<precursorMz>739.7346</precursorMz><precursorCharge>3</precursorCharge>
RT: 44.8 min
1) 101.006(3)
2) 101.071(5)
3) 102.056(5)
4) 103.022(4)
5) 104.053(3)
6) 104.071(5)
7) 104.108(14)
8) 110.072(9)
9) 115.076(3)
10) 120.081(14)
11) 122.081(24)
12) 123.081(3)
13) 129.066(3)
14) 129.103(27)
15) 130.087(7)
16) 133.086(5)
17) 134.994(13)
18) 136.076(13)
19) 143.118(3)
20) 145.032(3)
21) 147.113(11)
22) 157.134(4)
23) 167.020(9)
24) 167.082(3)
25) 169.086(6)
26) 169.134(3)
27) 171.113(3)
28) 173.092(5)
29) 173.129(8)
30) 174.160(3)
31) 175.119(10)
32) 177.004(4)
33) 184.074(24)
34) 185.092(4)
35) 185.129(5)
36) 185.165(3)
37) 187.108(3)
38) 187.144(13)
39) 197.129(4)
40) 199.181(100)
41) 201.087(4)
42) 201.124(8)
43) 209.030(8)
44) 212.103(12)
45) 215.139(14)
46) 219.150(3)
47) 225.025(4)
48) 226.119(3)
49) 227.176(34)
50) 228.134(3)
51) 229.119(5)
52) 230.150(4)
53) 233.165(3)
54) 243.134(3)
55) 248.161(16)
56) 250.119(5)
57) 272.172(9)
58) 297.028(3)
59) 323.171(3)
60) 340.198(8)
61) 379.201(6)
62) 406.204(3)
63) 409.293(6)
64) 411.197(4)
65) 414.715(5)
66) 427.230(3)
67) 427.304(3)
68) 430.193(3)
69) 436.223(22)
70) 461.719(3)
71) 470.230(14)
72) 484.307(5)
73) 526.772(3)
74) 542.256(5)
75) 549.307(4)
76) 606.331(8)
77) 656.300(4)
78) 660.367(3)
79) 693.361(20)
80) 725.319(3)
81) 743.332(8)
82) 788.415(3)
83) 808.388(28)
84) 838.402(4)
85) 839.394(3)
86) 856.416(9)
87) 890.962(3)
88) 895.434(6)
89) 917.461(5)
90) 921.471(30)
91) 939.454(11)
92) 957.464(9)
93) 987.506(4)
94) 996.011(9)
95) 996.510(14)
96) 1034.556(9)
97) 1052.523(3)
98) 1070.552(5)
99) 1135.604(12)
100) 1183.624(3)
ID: IIPNKSDNSLTIIDSGIGMTK
Confidence: very high
Modifications: none
Molecular formula: C95H165N25O33S
Calculated monoisotopic mass: 2216.1722 Da
Precursor mass error: +4.4 ppm
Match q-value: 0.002
Peak identities: y1 at 147.113, y2 at 248.161, y3 at 379.201, y4 at 436.223, y5 at 549.307, y6 at 606.331, y7 at 693.361, y8 at 808.388, y9 at 921.471, y10 at 1034.556, y11 at 1135.604, y19++ at 996.011, b2 at 227.176, b11 at 1183.624, y1-H2O at 129.103, y1-NH3 at 130.087, y2-H2O at 230.150, y19-NH3++ at 987.506, a2 at 199.181, internal GIG at 228.134, internal PNK at 340.198, internal PNKS at 427.230, internal DNSL at 430.193, internal PNKSD at 542.256, internal PNKSDN at 656.300, M immonium at 104.053, y19++ 13C at 996.510

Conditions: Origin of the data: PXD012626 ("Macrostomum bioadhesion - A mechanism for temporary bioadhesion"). The analysed material came from Macrostomum lignano. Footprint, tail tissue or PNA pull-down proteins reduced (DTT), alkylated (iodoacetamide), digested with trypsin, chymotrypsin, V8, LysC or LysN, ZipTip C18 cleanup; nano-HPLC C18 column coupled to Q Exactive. Recorded for this sample: strain: DV1. The enzyme used for digestion was trypsin. Mass spectrometer Q Exactive, fragmentation HCD.